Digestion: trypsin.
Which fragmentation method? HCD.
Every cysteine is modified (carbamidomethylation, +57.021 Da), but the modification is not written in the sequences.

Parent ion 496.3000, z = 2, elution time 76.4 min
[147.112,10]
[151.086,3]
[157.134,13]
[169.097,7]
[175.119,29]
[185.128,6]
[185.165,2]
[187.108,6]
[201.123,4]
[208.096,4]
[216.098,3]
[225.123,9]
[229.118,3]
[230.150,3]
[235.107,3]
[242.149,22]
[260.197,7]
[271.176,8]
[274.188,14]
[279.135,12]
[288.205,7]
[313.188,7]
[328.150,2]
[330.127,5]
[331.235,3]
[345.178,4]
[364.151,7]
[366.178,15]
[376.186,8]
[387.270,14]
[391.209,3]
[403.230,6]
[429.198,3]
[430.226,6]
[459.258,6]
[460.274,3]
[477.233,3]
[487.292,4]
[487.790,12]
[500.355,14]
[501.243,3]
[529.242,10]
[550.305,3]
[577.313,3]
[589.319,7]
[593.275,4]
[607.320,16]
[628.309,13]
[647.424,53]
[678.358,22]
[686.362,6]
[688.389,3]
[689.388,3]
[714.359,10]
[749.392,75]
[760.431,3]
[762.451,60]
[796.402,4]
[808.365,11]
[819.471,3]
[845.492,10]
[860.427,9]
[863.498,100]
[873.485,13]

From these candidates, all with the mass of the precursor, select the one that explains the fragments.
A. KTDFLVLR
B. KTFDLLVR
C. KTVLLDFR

Candidate A: KTDFLVLR. Matched ions (b and y): 9 for A, 7 for B and 5 for C.

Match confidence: confident, 99%
Labelled peaks:
y1: 175.119
y2: 288.205
y3: 387.270
y4: 500.355
y5: 647.424
y6: 762.451
y7: 863.498
b2: 230.150
b3: 345.178
y2-NH3: 271.176
y7-H2O: 845.492
b3-NH3: 328.150
parent-H2O^2: 487.292
parent-NH3^2: 487.790
int. TDF: 364.151
int. DFL: 376.186
int. TDFL: 477.233
Looks chimeric with: VEHYVPAVEEAIK (3+, m/z 495.26): y1 147.112, b2 229.118, y2 260.197, y3 331.235, b3 366.178, y4 460.274, b4 529.242, y5 589.319, b5 628.309, y6 688.389, b7 796.402